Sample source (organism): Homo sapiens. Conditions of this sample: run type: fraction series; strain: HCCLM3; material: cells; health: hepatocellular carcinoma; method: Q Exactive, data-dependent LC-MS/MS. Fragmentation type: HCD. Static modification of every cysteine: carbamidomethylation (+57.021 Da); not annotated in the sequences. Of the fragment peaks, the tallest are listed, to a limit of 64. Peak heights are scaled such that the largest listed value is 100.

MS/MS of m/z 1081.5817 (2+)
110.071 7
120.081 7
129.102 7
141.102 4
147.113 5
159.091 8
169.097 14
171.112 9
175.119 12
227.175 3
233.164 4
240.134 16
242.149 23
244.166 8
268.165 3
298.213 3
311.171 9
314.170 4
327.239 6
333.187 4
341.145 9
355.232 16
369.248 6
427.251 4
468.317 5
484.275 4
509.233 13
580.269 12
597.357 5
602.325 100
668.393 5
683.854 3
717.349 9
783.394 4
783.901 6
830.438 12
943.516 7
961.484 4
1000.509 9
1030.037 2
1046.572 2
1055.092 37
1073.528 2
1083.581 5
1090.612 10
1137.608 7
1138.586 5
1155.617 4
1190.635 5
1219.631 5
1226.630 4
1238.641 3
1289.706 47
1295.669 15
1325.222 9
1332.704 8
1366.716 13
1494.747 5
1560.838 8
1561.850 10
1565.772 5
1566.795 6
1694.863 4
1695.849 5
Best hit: AVALLEAQAGTGHIIDPATSAR
Est. probability: 0.99
Could also be: none close
Mods: none | Formula: C93H156N28O31 | Theoretical neutral mass: 2161.1491 Da | Precursor error: -0.1 ppm | Explained intensity: 56% | Protein: Plectin (PLEC, Q15149) | Observed mass: 2161.149 Da
Assigned peaks:
mz,ion
110.071,immonium H
141.102,internal PA-CO
169.097,internal PA
171.112,b2
175.119,y1
227.175,internal LL
242.149,b3
298.213,internal ALL
314.170,internal LEA
327.239,a4
333.187,y3
355.232,b4
427.251,internal ALLE
468.317,b5
597.357,b6
602.325,y6
668.393,b7
683.854,y14^2+
717.349,y7
783.394,y16^2+
783.901,y16^2+ 13C
830.438,y8
943.516,y9
1137.608,y11
1219.631,b13
1238.641,y12
1295.669,y13
1332.704,b14
1366.716,y14
1494.747,y15
1560.838,b16
1561.850,b16 13C
1565.772,y16
1694.863,y17